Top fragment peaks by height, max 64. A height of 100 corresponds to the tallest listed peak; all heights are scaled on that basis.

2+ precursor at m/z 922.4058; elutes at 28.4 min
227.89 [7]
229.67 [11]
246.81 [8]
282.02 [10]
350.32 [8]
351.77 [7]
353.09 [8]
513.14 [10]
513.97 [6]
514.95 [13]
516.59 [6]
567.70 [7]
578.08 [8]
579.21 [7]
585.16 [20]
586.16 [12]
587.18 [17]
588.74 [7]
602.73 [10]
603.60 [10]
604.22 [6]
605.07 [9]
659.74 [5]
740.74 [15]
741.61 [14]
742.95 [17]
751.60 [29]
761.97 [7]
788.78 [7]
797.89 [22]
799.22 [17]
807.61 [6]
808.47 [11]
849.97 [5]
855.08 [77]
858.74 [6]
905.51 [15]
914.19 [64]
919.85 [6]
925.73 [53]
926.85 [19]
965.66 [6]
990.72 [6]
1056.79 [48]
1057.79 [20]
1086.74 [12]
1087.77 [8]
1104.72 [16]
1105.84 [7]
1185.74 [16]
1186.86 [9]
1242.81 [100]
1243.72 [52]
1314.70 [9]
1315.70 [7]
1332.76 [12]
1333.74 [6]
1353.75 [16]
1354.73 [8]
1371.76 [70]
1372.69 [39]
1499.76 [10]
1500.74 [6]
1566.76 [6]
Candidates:
1. ETNKEGEMAGGPMYAMK | 0.99
Formula: C76H122N20O27S3
Monoisotopic mass: 1842.7950 Da
Mass error: +1.1 ppm
Fragment annotation: 740.74 y6, 925.73 y9 +AGG, 1056.79 y10 +M, 1185.74 y11 +E, 1242.81 y12 +G, 1371.76 y13 +E, 1499.76 y14 +K, 807.61 y15++ +N, 602.73 b5, 659.74 b6 +G, 788.78 b7 +E, 919.85 b8 +M, 990.72 b9 +A, 1104.72 b11 +GG, 1332.76 b13 +PM, 1566.76 b15 +YA, 1353.75 y13-H2O, 1086.74 b11-H2O, 1314.70 b13-H2O, 926.85 y9 isotope, 1057.79 y10 isotope, 1105.84 b11 isotope, 1186.86 y11 isotope, 1243.72 y12 isotope, 1333.74 b13 isotope, 1354.73 y13-H2O isotope, 1372.69 y13 isotope, 1500.74 y14 isotope

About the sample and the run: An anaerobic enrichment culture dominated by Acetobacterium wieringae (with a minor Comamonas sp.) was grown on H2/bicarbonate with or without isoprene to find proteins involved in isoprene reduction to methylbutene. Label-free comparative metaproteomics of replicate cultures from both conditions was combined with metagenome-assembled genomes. The sample: organism: enrichment culture (Acetobacterium wieringae and Comamonas sp.); material: cells; medium: H2/bicarbonate minimal medium; treatment: no isoprene; time: 10 days. Peptides were produced with trypsin as the protease. MS instrument: Orbitrap Fusion Lumos | fragmentation: HCD. Fragment m/z values are accurate only to about 0.5.